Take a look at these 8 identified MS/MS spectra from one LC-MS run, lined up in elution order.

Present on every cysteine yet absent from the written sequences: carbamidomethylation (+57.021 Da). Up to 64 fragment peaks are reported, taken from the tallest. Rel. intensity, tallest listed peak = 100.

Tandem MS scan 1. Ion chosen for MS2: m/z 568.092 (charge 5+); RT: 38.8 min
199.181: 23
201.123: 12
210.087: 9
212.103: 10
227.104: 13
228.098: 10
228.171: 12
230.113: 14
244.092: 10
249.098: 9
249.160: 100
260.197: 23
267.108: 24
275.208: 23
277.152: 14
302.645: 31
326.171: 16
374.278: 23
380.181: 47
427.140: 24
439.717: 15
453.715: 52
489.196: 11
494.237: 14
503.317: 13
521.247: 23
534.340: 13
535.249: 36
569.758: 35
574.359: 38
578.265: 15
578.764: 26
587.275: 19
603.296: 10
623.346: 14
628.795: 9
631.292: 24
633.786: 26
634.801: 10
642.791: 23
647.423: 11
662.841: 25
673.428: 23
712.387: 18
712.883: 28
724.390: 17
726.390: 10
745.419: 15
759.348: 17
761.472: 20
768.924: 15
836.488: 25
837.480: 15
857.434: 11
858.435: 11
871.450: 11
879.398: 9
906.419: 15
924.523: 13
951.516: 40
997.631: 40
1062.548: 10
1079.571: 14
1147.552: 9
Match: HENLHQFYSQLIGSTQDYVAEVKK with an M+2 precursor
Match confidence: 99%
Runners-up: -
Modified residues: none; Theoretical neutral mass: 2833.4035 Da; From protein: Synaptic vesicle membrane protein VAT 1 (EmuJ_000935200, A0A068YH49); Order not fixed by the main ion series: H1-E2, N3-L4, G13-T15
Interpreted peaks: 275.208 (y2 +KK), 374.278 (y3 +V), 503.317 (y4 +E), 574.359 (y5 +A), 673.428 (y6 +V), 836.488 (y7 +Y), 951.516 (y8 +D), 1079.571 (y9 +Q), 662.841 (y12++ +GST), 267.108 (b2 +HE), 494.237 (b4 +NL), 631.292 (b5 +H), 759.348 (b6 +Q), 380.181 (b6++), 906.419 (b7 +F), 453.715 (b7++), 535.249 (b8++ +Y), 578.764 (b9++ +S), 642.791 (b10++ +Q), 1062.548 (y9-NH3), 249.098 (b2-H2O), 569.758 (b9-H2O++), 633.786 (b10-H2O++), 603.296 (a5), 212.103 (int. TQ-H2O), 228.171 (int. VK), 230.113 (int. TQ), 244.092 (int. EN)

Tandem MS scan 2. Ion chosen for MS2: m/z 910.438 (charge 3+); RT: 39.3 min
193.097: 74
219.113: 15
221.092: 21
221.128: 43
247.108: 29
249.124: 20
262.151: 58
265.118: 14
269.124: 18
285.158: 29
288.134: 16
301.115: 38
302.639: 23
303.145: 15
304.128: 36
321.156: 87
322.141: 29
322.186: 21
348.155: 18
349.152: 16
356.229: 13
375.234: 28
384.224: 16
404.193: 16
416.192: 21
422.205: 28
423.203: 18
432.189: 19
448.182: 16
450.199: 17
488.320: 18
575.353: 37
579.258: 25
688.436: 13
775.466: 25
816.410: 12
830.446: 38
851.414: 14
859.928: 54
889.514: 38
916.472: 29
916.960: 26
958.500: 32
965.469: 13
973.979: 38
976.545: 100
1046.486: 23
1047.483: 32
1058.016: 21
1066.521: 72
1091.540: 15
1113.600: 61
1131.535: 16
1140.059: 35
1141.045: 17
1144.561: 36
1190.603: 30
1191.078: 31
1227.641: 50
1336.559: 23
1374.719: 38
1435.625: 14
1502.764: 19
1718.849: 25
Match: GAGYTFGQDISEQFNHSNSLSLISR with an M+1 precursor
Match confidence: 99%
Runners-up: -
Modified residues: none; Theoretical neutral mass: 2727.2889 Da; From protein: Serine/threonine-protein phosphatase (EmuJ_001106500, A0A068YEU6); Order not fixed by the main ion series: G1-Y4, G7-Q8, S24-R25
Interpreted peaks: 262.151 (y2 +SR), 375.234 (y3 +I), 488.320 (y4 +L), 575.353 (y5 +S), 688.436 (y6 +L), 775.466 (y7 +S), 889.514 (y8 +N), 976.545 (y9 +S), 1113.600 (y10 +H), 1227.641 (y11 +N), 1374.719 (y12 +F), 1502.764 (y13 +Q), 816.410 (y14++ +E), 1718.849 (y15 +S), 859.928 (y15++), 916.472 (y16++ +I), 973.979 (y17++ +D), 1066.521 (y19++ +GQ), 1140.059 (y20++ +F), 349.152 (b4), 450.199 (b5 +T), 851.414 (y15-NH3++), 965.469 (y17-NH3++), 1058.016 (y19-NH3++), 1131.535 (y20-NH3++), 432.189 (b5-H2O), 579.258 (b6-H2O), 321.156 (a4), 422.205 (a5), 193.097 (int. GY-CO), 221.092 (int. GY), 221.128 (int. TF-CO), 247.108 (int. YT-H2O), 249.124 (int. TF), 265.118 (int. YT), 301.115 (int. GQD), 304.128 (int. GYT-H2O), 322.141 (int. GYT), 448.182 (int. FGQD)

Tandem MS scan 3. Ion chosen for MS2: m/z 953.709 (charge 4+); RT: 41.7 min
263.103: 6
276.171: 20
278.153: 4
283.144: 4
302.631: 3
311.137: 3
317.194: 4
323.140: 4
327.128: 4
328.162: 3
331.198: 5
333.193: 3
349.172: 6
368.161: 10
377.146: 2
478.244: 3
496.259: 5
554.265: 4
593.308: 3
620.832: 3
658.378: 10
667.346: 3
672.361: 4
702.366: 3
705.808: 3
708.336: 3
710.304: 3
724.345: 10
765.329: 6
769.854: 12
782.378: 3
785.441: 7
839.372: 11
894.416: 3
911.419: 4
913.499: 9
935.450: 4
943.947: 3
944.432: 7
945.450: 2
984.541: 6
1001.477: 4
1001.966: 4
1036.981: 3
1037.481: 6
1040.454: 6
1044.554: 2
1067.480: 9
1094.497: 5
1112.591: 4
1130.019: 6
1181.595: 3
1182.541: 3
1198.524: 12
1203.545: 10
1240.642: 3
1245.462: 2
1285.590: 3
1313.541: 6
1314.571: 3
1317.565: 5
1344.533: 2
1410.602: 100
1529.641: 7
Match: KLLDDSLQAQQYFADASEAESWMHEKEPLVDSK with an M+3 precursor
Match confidence: 90%
Runners-up: -
Modified residues: none; Theoretical neutral mass: 3807.7938 Da; From protein: Spectrin alpha actinin (EmuJ_000151600, A0A087VZH0); Order not fixed by the main ion series: K1-S6, S17-M23, E25-E27, P28-V30, D31-K33
Interpreted peaks: 349.172 (y3 +DSK), 658.378 (y6 +PLV), 1044.554 (y9 +EKE), 1181.595 (y10 +H), 1001.477 (y17++), 1036.981 (y18++ +A), 1094.497 (y19++ +D), 1130.019 (y20++ +A), 1203.545 (y21++ +F), 672.361 (b6), 785.441 (b7 +L), 913.499 (b8 +Q), 984.541 (b9 +A), 1112.591 (b10 +Q), 1240.642 (b11 +Q), 620.832 (b11++), 702.366 (b12++ +Y), 328.162 (b6-NH3++), 1037.481 (y18++ 13C)

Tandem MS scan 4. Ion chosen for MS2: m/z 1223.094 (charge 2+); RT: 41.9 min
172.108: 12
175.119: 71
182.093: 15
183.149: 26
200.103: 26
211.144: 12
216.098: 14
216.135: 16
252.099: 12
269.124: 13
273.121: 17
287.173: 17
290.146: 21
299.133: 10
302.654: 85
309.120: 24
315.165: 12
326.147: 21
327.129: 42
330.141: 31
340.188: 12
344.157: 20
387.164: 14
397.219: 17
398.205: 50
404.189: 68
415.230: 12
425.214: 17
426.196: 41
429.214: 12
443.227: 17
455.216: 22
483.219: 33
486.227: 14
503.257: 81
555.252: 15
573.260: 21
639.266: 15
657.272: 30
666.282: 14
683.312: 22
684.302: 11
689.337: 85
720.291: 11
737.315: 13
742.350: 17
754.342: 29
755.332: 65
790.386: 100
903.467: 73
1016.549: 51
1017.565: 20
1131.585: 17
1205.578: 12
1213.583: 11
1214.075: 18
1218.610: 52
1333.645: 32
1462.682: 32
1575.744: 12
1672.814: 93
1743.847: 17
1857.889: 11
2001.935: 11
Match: QASGVGSNAPIEDSDILTWVNDR with an M+1 precursor
Match confidence: 99%
Runners-up: -
Modified residues: none; Theoretical neutral mass: 2443.1615 Da; From protein: Fimbrin (EmuJ_000786800, A0A068Y664); Order not fixed by the main ion series: Q1-A2, S3-G4, G6-S7, P10-I11
Interpreted peaks: 175.119 (y1 +R), 290.146 (y2 +D), 404.189 (y3 +N), 503.257 (y4 +V), 689.337 (y5 +W), 790.386 (y6 +T), 903.467 (y7 +L), 1016.549 (y8 +I), 1131.585 (y9 +D), 1218.610 (y10 +S), 1333.645 (y11 +D), 1462.682 (y12 +E), 1672.814 (y14 +PI), 1743.847 (y15 +A), 1857.889 (y16 +N), 2001.935 (y18 +GS), 200.103 (b2 +QA), 344.157 (b4 +SG), 443.227 (b5 +V), 273.121 (y2-NH3), 387.164 (y3-NH3), 486.227 (y4-NH3), 182.093 (b2-H2O), 269.124 (b3-H2O), 326.147 (b4-H2O), 327.129 (b4-NH3), 425.214 (b5-H2O), 426.196 (b5-NH3), 483.219 (b6-NH3), 683.312 (b8-H2O), 684.302 (b8-NH3), 754.342 (b9-H2O), 755.332 (b9-NH3), 172.108 (a2), 415.230 (a5), 1213.583 (prec-H2O++), 1214.075 (prec-NH3++), 183.149 (int. PI-CO), 211.144 (int. PI), 216.098 (int. ASG), 315.165 (int. ASGV), 330.141 (int. GSNA), 340.188 (int. PIE), 455.216 (int. PIED), 657.272 (int. PIEDSD)

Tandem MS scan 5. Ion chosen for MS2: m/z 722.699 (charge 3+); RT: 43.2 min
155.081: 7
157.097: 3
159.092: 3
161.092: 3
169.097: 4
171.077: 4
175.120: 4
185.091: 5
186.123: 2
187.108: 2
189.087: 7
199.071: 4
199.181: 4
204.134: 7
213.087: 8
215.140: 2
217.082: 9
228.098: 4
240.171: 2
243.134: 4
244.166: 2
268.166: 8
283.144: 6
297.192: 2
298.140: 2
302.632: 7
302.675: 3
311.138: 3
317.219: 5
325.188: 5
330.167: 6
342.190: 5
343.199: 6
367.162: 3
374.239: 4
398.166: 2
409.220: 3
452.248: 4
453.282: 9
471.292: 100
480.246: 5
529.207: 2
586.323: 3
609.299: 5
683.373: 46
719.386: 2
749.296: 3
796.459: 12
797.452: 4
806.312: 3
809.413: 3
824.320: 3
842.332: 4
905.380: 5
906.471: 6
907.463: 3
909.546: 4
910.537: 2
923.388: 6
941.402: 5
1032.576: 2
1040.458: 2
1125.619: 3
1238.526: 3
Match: STGSTMGYGVVSELLPDPGLGK with an M+1 precursor
Match confidence: 99%
Runners-up: -
Modified residues: none; Theoretical neutral mass: 2164.0722 Da; From protein: Elongation factor Tu (EmuJ_000102600, A0A087VY79); Order not fixed by the main ion series: S1-T2, G3-G9, S12-E13, G21-K22
Interpreted peaks: 204.134 (y2 +GK), 317.219 (y3 +L), 374.239 (y4 +G), 471.292 (y5 +P), 586.323 (y6 +D), 683.373 (y7 +P), 342.190 (y7++), 796.459 (y8 +L), 909.546 (y9 +L), 1125.619 (y11 +SE), 189.087 (b2 +ST), 842.332 (b9), 941.402 (b10 +V), 1040.458 (b11 +V), 186.123 (y2-H2O), 187.108 (y2-NH3), 171.077 (b2-H2O), 228.098 (b3-H2O), 824.320 (b9-H2O), 923.388 (b10-H2O), 1238.526 (b13-H2O), 161.092 (a2), 155.081 (int. PG), 157.097 (int. GV), 185.091 (int. PD-CO), 199.071 (int. SE-H2O), 213.087 (int. PD), 215.140 (int. EL-CO), 217.082 (int. SE), 243.134 (int. EL), 268.166 (int. PGL), 325.188 (int. PGLG), 330.167 (int. SEL), 343.199 (int. GVVS), 367.162 (int. PDPG), 480.246 (int. PDPGL)

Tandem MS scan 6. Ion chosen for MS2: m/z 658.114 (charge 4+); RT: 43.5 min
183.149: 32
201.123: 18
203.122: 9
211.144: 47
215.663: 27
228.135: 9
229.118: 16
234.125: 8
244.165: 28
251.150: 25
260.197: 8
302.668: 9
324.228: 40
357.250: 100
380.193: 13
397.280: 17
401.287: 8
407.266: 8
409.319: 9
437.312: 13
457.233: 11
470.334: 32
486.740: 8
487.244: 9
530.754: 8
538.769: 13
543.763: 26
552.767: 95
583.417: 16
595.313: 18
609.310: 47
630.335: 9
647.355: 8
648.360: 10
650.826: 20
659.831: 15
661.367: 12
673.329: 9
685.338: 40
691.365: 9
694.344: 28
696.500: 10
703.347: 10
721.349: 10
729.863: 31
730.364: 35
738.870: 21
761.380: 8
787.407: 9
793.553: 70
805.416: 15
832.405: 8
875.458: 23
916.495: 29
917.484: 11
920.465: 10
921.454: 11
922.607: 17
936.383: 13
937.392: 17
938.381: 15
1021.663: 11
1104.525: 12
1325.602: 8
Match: LHELHMAGTNLTSAMVEPLLLPLK with an M+1 precursor
Match confidence: 99%
Runners-up: -
Modified residues: none; Theoretical neutral mass: 2627.4179 Da; Order not fixed by the main ion series: L1-H2, L4-H5, G8-N10, V16-E17, L23-K24
Interpreted peaks: 260.197 (y2 +LK), 357.250 (y3 +P), 470.334 (y4 +L), 583.417 (y5 +L), 696.500 (y6 +L), 793.553 (y7 +P), 397.280 (y7++), 1021.663 (y9 +VE), 251.150 (b2 +LH), 380.193 (b3 +E), 630.335 (b5 +LH), 761.380 (b6 +M), 832.405 (b7 +A), 1104.525 (b10 +GTN), 552.767 (b10++), 609.310 (b11++ +L), 659.831 (b12++ +T), 703.347 (b13++ +S), 738.870 (b14++ +A), 486.740 (b9-H2O++), 543.763 (b10-H2O++), 650.826 (b12-H2O++), 694.344 (b13-H2O++), 729.863 (b14-H2O++), 183.149 (int. PL-CO), 201.123 (int. VE-CO), 211.144 (int. PL), 228.135 (int. NL), 229.118 (int. VE), 324.228 (int. PLL), 437.312 (int. PLLL), 487.244 (b9-H2O++ 13C), 730.364 (b14-H2O++ 13C)

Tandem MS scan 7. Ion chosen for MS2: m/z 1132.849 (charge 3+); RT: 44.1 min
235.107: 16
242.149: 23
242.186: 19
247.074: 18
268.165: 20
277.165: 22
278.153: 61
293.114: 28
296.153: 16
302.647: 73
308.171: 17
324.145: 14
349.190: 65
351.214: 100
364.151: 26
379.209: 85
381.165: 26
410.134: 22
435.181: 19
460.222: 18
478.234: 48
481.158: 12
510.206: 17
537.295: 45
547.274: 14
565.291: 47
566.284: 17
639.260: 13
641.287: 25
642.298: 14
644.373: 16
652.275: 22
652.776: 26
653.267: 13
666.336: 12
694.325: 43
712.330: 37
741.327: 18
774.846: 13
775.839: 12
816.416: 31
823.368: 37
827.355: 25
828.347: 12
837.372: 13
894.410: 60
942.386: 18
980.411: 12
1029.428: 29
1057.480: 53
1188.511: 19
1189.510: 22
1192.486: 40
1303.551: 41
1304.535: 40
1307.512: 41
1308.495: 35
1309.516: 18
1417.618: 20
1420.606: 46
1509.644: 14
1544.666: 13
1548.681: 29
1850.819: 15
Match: ALGHWEEAYMDLQTSLKLDYSDDAYEAMK with an M+3 precursor
Match confidence: 95%
Runners-up: -
Modified residues: none; Theoretical neutral mass: 3392.5217 Da; From protein: Mitochondrial import receptor subunit tom34 (EmuJ_000887500, A0A068Y8X6); Order not fixed by the main ion series: A1-G3, L12-Q13, T14-L16, M28-K29
Interpreted peaks: 278.153 (y2 +MK), 349.190 (y3 +A), 478.234 (y4 +E), 641.287 (y5 +Y), 712.330 (y6 +A), 827.355 (y7 +D), 942.386 (y8 +D), 1029.428 (y9 +S), 1192.486 (y10 +Y), 1307.512 (y11 +D), 1420.606 (y12 +L), 1548.681 (y13 +K), 774.846 (y13++), 242.149 (b3 +ALG), 379.209 (b4 +H), 565.291 (b5 +W), 694.325 (b6 +E), 823.368 (b7 +E), 894.410 (b8 +A), 1057.480 (b9 +Y), 1188.511 (b10 +M), 1303.551 (b11 +D), 652.275 (b11++), 1544.666 (b13 +LQ), 460.222 (y4-H2O), 547.274 (b5-H2O), 351.214 (a4), 537.295 (a5), 666.336 (a6), 235.107 (int. AY), 242.186 (int. LK), 247.074 (int. MD), 293.114 (int. YE), 308.171 (int. LGH), 324.145 (int. HW), 364.151 (int. EAY), 381.165 (int. GHW), 481.158 (int. DYSD), 510.206 (int. GHWE), 652.776 (b11++ 13C), 1189.510 (b10 13C)

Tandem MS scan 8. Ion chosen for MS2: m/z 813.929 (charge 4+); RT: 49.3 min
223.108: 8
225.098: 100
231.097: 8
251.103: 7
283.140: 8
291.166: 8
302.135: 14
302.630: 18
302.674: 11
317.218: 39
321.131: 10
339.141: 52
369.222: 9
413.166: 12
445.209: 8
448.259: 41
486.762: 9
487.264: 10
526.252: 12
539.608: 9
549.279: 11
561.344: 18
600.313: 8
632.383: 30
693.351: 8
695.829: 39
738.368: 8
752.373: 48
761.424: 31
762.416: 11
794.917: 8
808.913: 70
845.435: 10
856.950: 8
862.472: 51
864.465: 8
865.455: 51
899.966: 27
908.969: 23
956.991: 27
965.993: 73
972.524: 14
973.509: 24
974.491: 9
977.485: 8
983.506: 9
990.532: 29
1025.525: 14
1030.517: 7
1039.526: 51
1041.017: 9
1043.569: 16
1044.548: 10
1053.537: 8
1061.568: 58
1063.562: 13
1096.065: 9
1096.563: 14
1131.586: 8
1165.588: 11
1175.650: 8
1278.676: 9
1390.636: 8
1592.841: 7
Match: SHNPIKNGEFHEILLSNFLAQTEALMLGK with an M+1 precursor
Match confidence: 99%
Runners-up: -
Modified residues: none; Theoretical neutral mass: 3250.6809 Da; From protein: Glucose-6-phosphate isomerase (PGI, A7LKP5); Order not fixed by the main ion series: S1-H2, P4-I5, K6-E9, F10-E12, L27-K29
Interpreted peaks: 317.218 (y3 +LGK), 448.259 (y4 +M), 561.344 (y5 +L), 632.383 (y6 +A), 761.424 (y7 +E), 862.472 (y8 +T), 990.532 (y9 +Q), 1061.568 (y10 +A), 225.098 (b2 +SH), 339.141 (b3 +N), 549.279 (b5 +PI), 977.485 (b9), 695.829 (b12++ +FHE), 752.373 (b13++ +I), 808.913 (b14++ +L), 539.608 (b14+++), 865.455 (b15++ +L), 908.969 (b16++ +S), 965.993 (b17++ +N), 1039.526 (b18++ +F), 693.351 (b18+++), 1096.065 (b19++ +L), 1131.586 (b20++ +A), 972.524 (y9-H2O), 973.509 (y9-NH3), 486.762 (y9-H2O++), 1044.548 (y10-NH3), 321.131 (b3-H2O), 856.950 (b15-NH3++), 899.966 (b16-H2O++), 956.991 (b17-H2O++), 1030.517 (b18-H2O++), 231.097 (int. TE), 302.135 (int. TEA), 445.209 (int. EALM), 487.264 (y9-H2O++ 13C), 1096.563 (b19++ 13C)

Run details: Sample origin: Echinococcus multilocularis. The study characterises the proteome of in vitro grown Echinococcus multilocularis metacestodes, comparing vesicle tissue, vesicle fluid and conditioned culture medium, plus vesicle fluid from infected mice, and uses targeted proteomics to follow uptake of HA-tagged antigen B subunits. Sample details: material: metacestode vesicle tissue; method: nanoLC C18, Q Exactive, data-dependent label-free. For digestion, trypsin was used. Fragmentation method: HCD.